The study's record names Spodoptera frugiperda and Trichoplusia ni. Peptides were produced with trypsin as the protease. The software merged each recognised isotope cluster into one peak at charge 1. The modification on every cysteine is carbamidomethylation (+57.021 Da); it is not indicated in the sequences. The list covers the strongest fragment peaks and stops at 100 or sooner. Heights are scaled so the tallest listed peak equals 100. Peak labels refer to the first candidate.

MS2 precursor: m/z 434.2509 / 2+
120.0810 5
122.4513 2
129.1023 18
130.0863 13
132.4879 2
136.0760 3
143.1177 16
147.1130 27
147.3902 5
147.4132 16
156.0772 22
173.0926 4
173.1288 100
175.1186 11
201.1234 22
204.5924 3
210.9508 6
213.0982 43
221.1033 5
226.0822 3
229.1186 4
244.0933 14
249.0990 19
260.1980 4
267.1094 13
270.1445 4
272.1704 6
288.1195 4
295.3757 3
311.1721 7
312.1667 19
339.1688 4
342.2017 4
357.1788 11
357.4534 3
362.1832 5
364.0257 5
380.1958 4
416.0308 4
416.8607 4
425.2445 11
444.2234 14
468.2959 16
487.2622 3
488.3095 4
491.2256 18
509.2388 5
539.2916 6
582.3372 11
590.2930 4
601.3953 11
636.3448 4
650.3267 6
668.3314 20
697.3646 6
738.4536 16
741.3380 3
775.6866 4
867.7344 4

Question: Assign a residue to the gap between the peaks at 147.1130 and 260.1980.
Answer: The spacing of 113.0850 matches leucine or isoleucine (L/I), whose residue mass is 113.0841.

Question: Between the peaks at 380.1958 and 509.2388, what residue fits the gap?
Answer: The peaks are 129.0430 apart, matching glutamate (E) with residue mass 129.0426.

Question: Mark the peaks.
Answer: y(1)-H2O 129.1023 | y(1)-NH3 130.0863 | y(1) 147.1130 | b(2)-H2O 249.0990 | y(2) 260.1980 | b(2) 267.1094 | internal LEV 342.2017 | b(3)-H2O 362.1832 | b(3) 380.1958 | parent-H2O 2+ 425.2445 | y(4) 488.3095 | b(4)-H2O 491.2256 | b(4) 509.2388 | b(5)-H2O 590.2930 | y(5) 601.3953 | y(6) 738.4536

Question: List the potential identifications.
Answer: EHLEVLK
Chance of being right: 95%

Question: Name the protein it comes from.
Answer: Exportin-5 (LOC118263828, A0A9R0EG88, Spodoptera frugiperda), residues 958 to 964 (shared; other genes: 4).

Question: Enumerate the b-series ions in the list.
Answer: b2, b3 and b4.